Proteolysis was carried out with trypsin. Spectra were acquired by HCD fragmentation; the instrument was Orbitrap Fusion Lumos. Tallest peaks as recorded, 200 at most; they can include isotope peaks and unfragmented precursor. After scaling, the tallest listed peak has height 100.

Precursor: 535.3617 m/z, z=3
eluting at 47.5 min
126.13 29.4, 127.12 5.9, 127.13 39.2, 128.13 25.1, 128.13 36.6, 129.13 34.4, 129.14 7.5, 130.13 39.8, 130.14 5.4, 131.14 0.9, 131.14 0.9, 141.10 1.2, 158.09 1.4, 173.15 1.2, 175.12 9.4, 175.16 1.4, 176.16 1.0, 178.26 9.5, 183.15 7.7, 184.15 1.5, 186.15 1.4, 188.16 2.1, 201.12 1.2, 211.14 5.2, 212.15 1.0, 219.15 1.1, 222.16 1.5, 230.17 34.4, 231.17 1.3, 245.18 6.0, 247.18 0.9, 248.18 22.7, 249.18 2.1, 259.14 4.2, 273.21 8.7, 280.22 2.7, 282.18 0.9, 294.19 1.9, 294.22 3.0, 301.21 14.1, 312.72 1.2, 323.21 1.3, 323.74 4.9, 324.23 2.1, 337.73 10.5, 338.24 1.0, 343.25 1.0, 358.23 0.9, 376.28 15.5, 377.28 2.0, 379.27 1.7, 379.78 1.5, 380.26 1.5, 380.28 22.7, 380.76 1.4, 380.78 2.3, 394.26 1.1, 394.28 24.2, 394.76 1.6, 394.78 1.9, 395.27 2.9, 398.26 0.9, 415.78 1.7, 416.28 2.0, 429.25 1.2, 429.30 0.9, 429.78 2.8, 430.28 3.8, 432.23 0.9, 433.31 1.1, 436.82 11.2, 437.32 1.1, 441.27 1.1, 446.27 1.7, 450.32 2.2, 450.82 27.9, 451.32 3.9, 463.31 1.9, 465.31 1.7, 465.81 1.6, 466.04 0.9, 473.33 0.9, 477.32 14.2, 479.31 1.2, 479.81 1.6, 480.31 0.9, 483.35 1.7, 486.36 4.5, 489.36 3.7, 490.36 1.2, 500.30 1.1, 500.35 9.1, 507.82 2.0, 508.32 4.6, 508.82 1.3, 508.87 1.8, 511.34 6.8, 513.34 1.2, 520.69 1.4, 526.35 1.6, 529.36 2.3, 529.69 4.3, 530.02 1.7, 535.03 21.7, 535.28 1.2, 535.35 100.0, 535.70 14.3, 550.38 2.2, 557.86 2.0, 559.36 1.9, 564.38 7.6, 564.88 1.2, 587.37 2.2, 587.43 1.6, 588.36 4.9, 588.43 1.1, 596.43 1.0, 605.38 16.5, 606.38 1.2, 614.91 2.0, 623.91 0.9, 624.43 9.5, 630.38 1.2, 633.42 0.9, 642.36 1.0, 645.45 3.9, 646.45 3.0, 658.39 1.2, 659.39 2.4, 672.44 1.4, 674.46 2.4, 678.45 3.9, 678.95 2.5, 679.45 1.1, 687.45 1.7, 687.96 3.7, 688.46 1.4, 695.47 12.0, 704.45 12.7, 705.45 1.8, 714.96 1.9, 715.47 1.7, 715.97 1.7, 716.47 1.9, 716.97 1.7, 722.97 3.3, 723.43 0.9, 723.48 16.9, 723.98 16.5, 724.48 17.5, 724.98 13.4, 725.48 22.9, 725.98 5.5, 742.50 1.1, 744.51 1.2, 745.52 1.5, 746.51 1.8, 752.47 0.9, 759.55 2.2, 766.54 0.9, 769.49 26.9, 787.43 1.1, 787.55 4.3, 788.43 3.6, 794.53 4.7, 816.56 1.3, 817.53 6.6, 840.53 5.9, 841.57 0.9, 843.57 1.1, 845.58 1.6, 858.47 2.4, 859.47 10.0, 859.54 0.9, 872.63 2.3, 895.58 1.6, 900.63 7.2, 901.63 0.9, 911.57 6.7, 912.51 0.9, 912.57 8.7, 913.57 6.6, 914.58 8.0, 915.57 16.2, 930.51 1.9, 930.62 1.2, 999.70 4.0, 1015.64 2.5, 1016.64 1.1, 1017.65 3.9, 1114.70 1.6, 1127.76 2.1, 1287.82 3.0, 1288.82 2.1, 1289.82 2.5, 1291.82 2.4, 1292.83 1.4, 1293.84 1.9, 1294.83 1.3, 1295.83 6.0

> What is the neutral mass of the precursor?
Mass (neutral) 1603.063 Da, computed as (m/z − 1.00728) × 3.

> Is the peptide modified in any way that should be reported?
Yep: a TMT 6/10/11-plex tag on the N-terminus, a TMT 6/10/11-plex tag on K1 and a TMT 6/10/11-plex tag on K8.

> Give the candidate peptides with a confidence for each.
1) [TMT6plex]-K[TMT6plex]SLLVQTK[TMT6plex], 99%

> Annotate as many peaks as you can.
130.13 [reporter], 127.13 [reporter], 128.13 [reporter], 129.13 [reporter], 230.17 [whole tag], 126.13 [reporter], 450.82 [b4++], 128.13 [reporter], 394.28 [b3++], 605.38 [y3], 376.28 [y1], 477.32 [y2], 704.45 [y4], 337.73 [b2++], 500.35 [b5++], 564.38 [b6++], 129.14 [reporter], 900.63 [b4], 817.53 [y5], 127.12 [reporter], 130.14 [reporter], 588.36 [y3-NH3], 529.69 [prec-NH3+++], 787.55 [b3], 999.70 [b5], 1017.65 [y7], 451.32 [b4++ M+1], 294.22 [b1++], 674.46 [b2], 529.36 [prec-H2O+++], 872.63 [a4], 759.55 [a3], 587.37 [y3-H2O], 1127.76 [b6], 377.28 [y1 M+1], 614.91 [b7++], 294.19 [y3-H2O++], 394.78 [b3++ M+1], 705.45 [y4 M+1], 530.02 [prec-NH3+++ M+1], 587.43 [b1], 231.17 [whole tag M+1], 606.38 [y3 M+1], 930.62 [y6], 564.88 [b6++ M+1], 588.43 [b1 M+1], 338.24 [b2++ M+1], 131.14 [reporter], 131.14 [reporter], 901.63 [b4 M+1]

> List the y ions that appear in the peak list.
y1, y2, y3, y4, y5, y6 and y7.